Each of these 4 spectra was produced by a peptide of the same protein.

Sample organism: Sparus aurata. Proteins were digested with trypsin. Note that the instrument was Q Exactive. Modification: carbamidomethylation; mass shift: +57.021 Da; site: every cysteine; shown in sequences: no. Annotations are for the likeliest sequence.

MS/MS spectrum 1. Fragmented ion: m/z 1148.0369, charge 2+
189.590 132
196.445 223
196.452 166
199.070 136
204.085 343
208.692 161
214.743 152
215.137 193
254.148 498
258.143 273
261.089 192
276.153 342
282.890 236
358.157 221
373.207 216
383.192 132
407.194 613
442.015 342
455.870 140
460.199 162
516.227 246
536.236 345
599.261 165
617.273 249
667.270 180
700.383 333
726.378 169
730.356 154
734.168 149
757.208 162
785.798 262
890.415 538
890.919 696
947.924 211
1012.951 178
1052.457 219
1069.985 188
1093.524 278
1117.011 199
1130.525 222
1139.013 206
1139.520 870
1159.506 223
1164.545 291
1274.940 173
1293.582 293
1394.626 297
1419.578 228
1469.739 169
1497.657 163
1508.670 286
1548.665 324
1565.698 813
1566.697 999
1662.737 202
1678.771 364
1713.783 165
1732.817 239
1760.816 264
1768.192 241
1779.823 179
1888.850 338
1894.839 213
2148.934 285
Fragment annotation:
276.153	y2
407.194	y3
536.236	y4
667.270	y5
1164.545	y9
1293.582	y10
1394.626	y11
1508.670	y12
1565.698	y13
1678.771	y14
1779.823	y15
890.415	y15^2
1894.839	y16
947.924	y16^2
516.227	b5
617.273	b6
730.356	b7
1888.850	b17
2148.934	b19
258.143	y2-18
1548.665	y13-17
254.148	b3-18
383.192	b4-18
599.261	b6-18
1139.013	precursor-18^2
1139.520	precursor-17^2
215.137	internal TL
261.089	internal ME
358.157	internal LED
890.919	y15^2 iso1
1566.697	y13 iso1
Suggested sequence: ASLEDTLGNTELRNNMEMEK (99%)

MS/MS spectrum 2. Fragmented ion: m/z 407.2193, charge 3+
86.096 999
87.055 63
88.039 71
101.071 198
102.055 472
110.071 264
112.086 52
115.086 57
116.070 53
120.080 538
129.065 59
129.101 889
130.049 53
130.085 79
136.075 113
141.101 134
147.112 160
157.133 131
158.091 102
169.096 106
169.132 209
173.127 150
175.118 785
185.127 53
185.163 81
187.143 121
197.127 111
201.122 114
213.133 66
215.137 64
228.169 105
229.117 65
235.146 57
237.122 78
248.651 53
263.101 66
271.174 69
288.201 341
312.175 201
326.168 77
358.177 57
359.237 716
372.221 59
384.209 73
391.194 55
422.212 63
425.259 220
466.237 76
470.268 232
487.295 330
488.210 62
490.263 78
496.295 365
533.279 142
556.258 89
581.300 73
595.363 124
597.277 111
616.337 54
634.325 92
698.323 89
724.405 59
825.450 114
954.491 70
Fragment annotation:
175.118	y1
288.201	y2
359.237	y3
487.295	y4
616.337	y5
228.169	b2
490.263	b4
158.091	y1-17
271.174	y2-17
470.268	y4-17
237.122	b4-17^2
157.133	internal AI-28
185.127	internal AI
263.101	internal FD
391.194	internal KFD
86.096	imm L/I
87.055	imm N
88.039	imm D
101.071	imm Q
102.055	imm E
112.086	imm R-17
120.080	imm F
Suggested sequence: VKFDNEQAIR (99%)

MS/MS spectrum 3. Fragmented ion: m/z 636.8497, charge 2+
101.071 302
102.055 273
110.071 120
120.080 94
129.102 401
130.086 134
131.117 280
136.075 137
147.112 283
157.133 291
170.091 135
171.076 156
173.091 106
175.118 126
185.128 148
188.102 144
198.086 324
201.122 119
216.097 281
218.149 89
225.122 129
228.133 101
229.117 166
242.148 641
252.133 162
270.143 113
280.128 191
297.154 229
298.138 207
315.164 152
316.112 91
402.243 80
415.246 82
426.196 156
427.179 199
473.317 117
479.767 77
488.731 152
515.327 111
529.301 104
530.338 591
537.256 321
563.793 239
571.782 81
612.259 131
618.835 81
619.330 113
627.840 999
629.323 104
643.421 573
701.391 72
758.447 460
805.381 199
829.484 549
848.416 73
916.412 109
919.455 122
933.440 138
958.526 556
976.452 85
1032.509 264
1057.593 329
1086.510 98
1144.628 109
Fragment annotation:
147.112	y1
473.317	y4
530.338	y5
643.421	y6
758.447	y7
829.484	y8
415.246	y8^2
958.526	y9
479.767	y9^2
1057.593	y10
529.301	y10^2
1144.628	y11
216.097	b2
315.164	b3
563.793	b11^2
129.102	y1-18
130.086	y1-17
198.086	b2-18
297.154	b3-18
298.138	b3-17
426.196	b4-18
427.179	b4-17
612.259	b6-18
101.071	a1
188.102	a2
627.840	precursor-18^2
201.122	internal VE-28
228.133	internal IGG
229.117	internal VE
316.112	internal EAD
102.055	imm E
Suggested sequence: QSVEADIGGLRK (99%)

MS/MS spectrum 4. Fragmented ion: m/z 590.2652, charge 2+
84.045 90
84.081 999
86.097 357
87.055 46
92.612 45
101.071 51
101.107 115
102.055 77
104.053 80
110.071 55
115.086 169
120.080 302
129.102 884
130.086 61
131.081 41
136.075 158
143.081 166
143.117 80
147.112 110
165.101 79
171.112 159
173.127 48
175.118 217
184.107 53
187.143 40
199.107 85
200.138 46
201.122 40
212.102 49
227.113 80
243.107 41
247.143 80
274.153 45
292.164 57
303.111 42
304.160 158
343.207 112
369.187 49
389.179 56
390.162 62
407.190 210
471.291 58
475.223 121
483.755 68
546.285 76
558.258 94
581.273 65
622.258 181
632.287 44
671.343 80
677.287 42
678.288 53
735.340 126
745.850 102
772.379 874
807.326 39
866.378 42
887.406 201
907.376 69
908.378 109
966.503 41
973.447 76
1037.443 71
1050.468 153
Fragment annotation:
175.118	y1
304.160	y2
475.223	y4
622.258	y5
735.340	y6
866.378	y7
1037.443	y10
143.081	b2
558.258	y5-64
671.343	y6-64
973.447	y10-64
115.086	a2
84.045	imm E-18
86.097	imm L/I
87.055	imm N
102.055	imm E
104.053	imm M
Suggested sequence: AAGGGMIM(ox)GNER (99%)
Looks chimeric with: KYDPELEER (2+), giving b2 292.164, b3 407.190, y4 546.285, y6 772.379, y7 887.406, y8 1050.468

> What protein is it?
Keratin 18b (LOC115584132, A0A671XAV3).

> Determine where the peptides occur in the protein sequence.
AAGGGMIMGNER (79-90), VKFDNEQAIR (175-184), QSVEADIGGLRK (185-196), ASLEDTLGNTELRNNMEMEK (327-346).

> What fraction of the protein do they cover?
13% coverage, from 54 of 411 residues.